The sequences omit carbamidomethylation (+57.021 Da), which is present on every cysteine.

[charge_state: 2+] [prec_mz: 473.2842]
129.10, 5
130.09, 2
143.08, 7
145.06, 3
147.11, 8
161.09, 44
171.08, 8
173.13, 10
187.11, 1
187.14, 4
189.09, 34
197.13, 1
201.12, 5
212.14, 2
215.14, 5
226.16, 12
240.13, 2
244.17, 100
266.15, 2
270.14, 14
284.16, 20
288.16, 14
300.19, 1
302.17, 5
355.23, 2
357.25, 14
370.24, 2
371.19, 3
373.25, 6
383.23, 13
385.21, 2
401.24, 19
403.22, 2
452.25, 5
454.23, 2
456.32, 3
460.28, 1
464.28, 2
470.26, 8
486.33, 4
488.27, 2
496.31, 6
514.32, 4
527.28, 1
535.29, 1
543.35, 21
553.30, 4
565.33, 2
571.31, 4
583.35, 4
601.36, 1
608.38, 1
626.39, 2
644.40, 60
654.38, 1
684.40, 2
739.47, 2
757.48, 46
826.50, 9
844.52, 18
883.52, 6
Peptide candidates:
* TSLTSVIPK, probability 99%
PTMs: none
Formula: C42H76N10O14
Theoretical neutral mass: 944.5542 Da
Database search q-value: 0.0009
Protein: Dolichyl-diphosphooligosaccharide--protein glycosyltransferase subunit DAD1 (LOC113505277, A0A7E5WSB3)
Measured neutral mass: 944.554 Da
Peak labels: 244.17 is y2, 644.40 is y6, 757.48 is y7, 161.09 is a2, 189.09 is b2, 543.35 is y5, 284.16 is b3-H2O, 401.24 is internal LTSV, 844.52 is y8, 357.25 is y3, 270.14 is internal TSV-H2O, 288.16 is internal TSV, 226.16 is y2-H2O, 173.13 is internal SL-CO, 826.50 is y8-H2O, 171.08 is b2-H2O, 147.11 is y1, 215.14 is internal LT, 302.17 is b3, 129.10 is y1-H2O, 201.12 is internal SL, 571.31 is b6-H2O, 187.14 is internal LT-CO, 456.32 is y4, 739.47 is y7-H2O, 464.28 is parent-H2O 2+, 385.21 is b4-H2O, 370.24 is y7-H2O 2+, 403.22 is b4, 626.39 is y6-H2O, 130.09 is y1-NH3, 684.40 is b7-H2O, 300.19 is internal SVI, 187.11 is internal SV, 197.13 is internal LT-H2O

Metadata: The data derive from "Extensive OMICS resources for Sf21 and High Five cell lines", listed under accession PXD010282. The study covers Spodoptera frugiperda and Trichoplusia ni. The sample: strain: High Five; material: cells; extract: tryptic peptides, high pH reversed-phase prefractionated; method: MaxQuant Andromeda peak list, HCD FTMS. The enzyme used for digestion was trypsin. Charge deconvolution was applied to those fragments whose charge was readable.